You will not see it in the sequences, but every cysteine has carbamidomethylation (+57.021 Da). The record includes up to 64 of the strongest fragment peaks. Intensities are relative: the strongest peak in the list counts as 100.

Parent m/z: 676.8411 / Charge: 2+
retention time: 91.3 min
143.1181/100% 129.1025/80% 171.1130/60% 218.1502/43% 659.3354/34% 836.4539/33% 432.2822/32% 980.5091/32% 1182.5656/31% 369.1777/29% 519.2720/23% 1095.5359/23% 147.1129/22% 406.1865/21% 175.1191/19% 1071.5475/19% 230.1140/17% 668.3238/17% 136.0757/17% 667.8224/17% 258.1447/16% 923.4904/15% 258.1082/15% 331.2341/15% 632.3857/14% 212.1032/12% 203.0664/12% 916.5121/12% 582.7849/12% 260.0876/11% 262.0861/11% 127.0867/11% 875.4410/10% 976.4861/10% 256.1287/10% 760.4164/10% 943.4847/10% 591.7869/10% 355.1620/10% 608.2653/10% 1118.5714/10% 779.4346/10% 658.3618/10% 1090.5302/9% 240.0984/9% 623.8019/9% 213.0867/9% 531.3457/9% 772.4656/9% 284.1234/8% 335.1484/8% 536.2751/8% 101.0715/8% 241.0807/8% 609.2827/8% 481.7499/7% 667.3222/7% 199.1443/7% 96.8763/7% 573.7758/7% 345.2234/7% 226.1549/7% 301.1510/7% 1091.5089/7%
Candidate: GLSDGSGM[Oxidation]TVTIAK
Confidence in the match: confident
Modifications: oxidation on M8
Chemical formula: C55H97N15O22S
Precursor mass error: +1.7 ppm
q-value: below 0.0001
Peak labels:
mz,ion
147.1129,y1
218.1502,y2
331.2341,y3
432.2822,y4
531.3457,y5
779.4346,y7
836.4539,y8
923.4904,y9
980.5091,y10
1095.5359,y11
1182.5656,y12
591.7869,y12²⁺
171.1130,b2
258.1447,b3
129.1025,y1-H2O
916.5121,y10-CH4SO
481.7499,y10-H2O²⁺
1118.5714,y12-CH4SO
582.7849,y12-H2O²⁺
355.1620,b4-H2O
143.1181,a2
668.3238,p-NH3²⁺
203.0664,internal-SD
260.0876,internal-SDG

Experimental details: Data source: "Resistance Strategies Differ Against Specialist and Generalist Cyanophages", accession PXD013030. Conditions of this sample: organism: Synechococcus; treatment: cyanophage infection. Protease used: trypsin. Fragmentation by HCD; spectra measured on Q Exactive.